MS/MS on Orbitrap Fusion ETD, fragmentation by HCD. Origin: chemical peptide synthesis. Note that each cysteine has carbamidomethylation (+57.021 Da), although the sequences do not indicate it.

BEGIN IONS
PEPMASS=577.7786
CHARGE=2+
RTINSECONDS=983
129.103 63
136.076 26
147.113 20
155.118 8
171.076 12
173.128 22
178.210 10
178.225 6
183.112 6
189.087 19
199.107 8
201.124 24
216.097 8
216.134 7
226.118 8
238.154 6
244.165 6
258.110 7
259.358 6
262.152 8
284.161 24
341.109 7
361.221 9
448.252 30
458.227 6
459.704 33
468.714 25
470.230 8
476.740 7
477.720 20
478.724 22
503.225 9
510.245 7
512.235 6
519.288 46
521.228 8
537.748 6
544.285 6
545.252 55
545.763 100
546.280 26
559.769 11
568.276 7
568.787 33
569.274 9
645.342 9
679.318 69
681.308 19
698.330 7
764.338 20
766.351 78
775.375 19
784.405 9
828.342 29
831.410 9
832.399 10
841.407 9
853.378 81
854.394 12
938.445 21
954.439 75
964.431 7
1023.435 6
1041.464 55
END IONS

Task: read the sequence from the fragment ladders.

The precursor ion (m/z 577.7786, charge 2+) has a neutral mass of 1153.543 Da.

y ladder, starting at 19.018 for water plus a proton, read from the C-terminus:
y2 262.152: +243.134 = a gap that may be D + K, or R + S (this step gives no order)
y3 361.221: +99.069 = V
y4 448.252: +87.031 = S
y5 519.288: +71.036 = A
y6 679.318: +160.030 = C(+57.02)
y7 766.351: +87.033 = S
y8 853.378: +87.027 = S
y9 954.439: +101.061 = T
y10 1041.464: +87.025 = S
Spacing between the final y ion and MH+: 113.09 = L/I

Result: LSTSSCASV[243.134 Da], incomplete where a mass is shown. Read L as L or I.

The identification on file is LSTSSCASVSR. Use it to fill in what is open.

Gap 243.134 -> SR (243.133)
Peptide mass: 1153.540 Da (calculated).

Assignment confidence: firm
Assignments:
171.076	int. ST-18
173.128	a2
183.112	b2-18
189.087	int. ST
201.124	b2
262.152	y2
284.161	b3-18
361.221	y3
448.252	y4
458.227	b5-18
468.714	y9-18^2
477.720	y9^2
512.235	y10-18^2
519.288	y5
521.228	y10^2
569.274	parent-17^2
679.318	y6
766.351	y7
853.378	y8
854.394	y8 13C
954.439	y9
1041.464	y10